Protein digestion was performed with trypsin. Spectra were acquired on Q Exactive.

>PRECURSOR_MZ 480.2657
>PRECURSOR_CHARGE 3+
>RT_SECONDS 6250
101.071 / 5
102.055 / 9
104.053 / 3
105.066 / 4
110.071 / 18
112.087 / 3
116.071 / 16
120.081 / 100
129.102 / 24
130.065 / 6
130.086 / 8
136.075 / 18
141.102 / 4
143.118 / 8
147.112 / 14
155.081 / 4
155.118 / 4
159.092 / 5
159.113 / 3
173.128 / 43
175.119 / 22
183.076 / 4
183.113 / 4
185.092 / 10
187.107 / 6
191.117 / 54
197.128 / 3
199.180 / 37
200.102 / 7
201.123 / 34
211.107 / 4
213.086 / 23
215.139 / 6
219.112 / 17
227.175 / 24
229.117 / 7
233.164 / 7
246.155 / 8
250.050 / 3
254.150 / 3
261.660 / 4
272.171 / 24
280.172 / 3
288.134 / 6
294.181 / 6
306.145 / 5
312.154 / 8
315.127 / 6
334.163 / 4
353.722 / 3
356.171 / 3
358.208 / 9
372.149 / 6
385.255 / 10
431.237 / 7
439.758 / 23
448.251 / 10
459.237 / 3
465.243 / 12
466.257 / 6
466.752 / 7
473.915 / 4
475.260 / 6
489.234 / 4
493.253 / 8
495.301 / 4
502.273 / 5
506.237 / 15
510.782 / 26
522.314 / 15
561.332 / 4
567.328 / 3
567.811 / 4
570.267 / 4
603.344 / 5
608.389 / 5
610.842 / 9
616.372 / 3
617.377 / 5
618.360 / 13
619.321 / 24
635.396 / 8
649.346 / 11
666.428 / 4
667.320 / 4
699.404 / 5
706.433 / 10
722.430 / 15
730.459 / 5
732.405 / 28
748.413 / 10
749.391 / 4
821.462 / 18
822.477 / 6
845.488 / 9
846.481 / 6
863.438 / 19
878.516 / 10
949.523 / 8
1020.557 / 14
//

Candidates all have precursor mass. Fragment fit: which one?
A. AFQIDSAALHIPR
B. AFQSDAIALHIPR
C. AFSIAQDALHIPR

C fits best. Tally of matched b and y ions: 10 for A, 10 for B and 17 for C.

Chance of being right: 99%
Fragment assignments: [(101.071, "immonium Q"), (110.071, "immonium H"), (112.087, "immonium R-NH3"), (120.081, "immonium F"), (175.119, "y1"), (191.117, "a2"), (219.112, "b2"), (261.660, "y4²⁺"), (272.171, "y2"), (288.134, "b3-H2O"), (306.145, "b3"), (315.127, "int AQD"), (353.722, "y6²⁺"), (385.255, "y3"), (466.257, "y8-H2O²⁺"), (466.752, "y8-NH3²⁺"), (475.260, "y8²⁺"), (502.273, "y9-NH3²⁺"), (510.782, "y9²⁺"), (522.314, "y4"), (567.328, "y10²⁺"), (610.842, "y11²⁺"), (635.396, "y5"), (706.433, "y6"), (821.462, "y7"), (949.523, "y8"), (1020.557, "y9")]